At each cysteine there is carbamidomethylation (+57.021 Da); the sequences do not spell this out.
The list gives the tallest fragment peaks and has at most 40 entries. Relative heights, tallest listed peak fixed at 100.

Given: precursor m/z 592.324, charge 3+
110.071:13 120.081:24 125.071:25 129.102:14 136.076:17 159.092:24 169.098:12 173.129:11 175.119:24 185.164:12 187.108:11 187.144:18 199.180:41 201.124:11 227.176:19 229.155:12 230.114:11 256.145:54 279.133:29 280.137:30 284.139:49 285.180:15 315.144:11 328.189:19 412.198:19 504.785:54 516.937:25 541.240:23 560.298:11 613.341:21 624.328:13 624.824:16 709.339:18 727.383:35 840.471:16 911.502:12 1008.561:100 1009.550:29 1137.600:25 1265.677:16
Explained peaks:
110.071  immonium H
159.092  immonium W
169.098  int PA
173.129  int LS-CO
175.119  y1
199.180  a2
201.124  int LS
227.176  b2
256.145  int PW-CO
284.139  int PW
315.144  int WQ
412.198  int PWQ
504.785  y9^2
516.937  y13^3
541.240  int PWQE
560.298  y10-H2O^2
613.341  y5
624.328  y11-H2O^2
624.824  y11-NH3^2
727.383  y6
840.471  y7
911.502  y8
1008.561  y9
1137.600  y10
1265.677  y11
Likeliest peptide: ILPWQEPALNTHLSR
Confidence: firm
Chemical formula: C81H127N23O22 | Theoretical neutral mass: 1773.9526 Da | Matched intensity: 70% | Cleavages seen: 9 of 14 | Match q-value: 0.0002 | Source protein: Maltase-glucoamylase (MGAM, O43451) | Protein's organism: Homo sapiens | Measured neutral mass: 1773.950 Da | Stretches of unproven order: P3-W4, T11-S14

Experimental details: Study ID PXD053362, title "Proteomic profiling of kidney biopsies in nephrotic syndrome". The sample was obtained from Homo sapiens. Kidney biopsies from children and adults with idiopathic nephrotic syndrome, classified as minimal change disease or focal segmental glomerulosclerosis across three age groups, were laser-microdissected into glomeruli and tubulointerstitium and analysed by label-free proteomics. The aim was to find proteomic patterns related to histological pattern and age. Digest: trypsin. Acquisition: HCD on Orbitrap Exploris 480.